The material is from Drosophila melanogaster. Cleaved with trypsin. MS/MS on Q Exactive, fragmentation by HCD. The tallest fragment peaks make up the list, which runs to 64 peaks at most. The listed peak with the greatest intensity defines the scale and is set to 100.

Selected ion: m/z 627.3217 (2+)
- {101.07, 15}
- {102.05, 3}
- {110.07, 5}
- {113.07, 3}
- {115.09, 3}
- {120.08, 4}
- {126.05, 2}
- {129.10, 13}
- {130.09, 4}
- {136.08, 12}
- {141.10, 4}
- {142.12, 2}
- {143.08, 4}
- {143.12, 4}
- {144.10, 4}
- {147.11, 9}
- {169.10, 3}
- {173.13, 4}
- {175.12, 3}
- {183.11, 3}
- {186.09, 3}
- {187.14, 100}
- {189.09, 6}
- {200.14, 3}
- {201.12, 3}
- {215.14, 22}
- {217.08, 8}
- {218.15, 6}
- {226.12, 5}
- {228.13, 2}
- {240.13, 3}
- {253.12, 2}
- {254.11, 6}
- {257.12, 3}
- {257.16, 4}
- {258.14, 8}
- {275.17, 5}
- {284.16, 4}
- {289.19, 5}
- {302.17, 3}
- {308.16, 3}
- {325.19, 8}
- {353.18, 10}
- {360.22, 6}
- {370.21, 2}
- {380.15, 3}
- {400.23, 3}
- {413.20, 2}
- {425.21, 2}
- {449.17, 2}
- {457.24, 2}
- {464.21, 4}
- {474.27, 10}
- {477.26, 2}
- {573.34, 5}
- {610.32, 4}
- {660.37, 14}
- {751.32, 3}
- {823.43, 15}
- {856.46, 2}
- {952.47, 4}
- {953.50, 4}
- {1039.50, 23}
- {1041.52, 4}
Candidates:
1) TLSEYSVNAAAK (confidence 0.99)
Molecular formula: C54H88N14O20; Error: -0.9 ppm; Bond coverage: 10 of 11; Taxon: Drosophila melanogaster; Measured neutral mass: 1252.629 Da
Peak assignments: imm(E) at 102.05; int AA-CO at 115.09; y1-H2O at 129.10; y1-NH3 at 130.09; imm(Y) at 136.08; int AA at 143.08; y1 at 147.11; int NA at 186.09; a2 at 187.14; int SE-CO at 189.09; y2-H2O at 200.14; y2-NH3 at 201.12; b2 at 215.14; int SE at 217.08; y2 at 218.15; int NAA at 257.12; b3-H2O at 284.16; y3 at 289.19; b3 at 302.17; y4 at 360.22; int SEY at 380.15; b4-H2O at 413.20; y5-NH3 at 457.24; int YSVN at 464.21; y5 at 474.27; y6 at 573.34; y7 at 660.37; y8 at 823.43; y9 at 952.47; y10 at 1039.50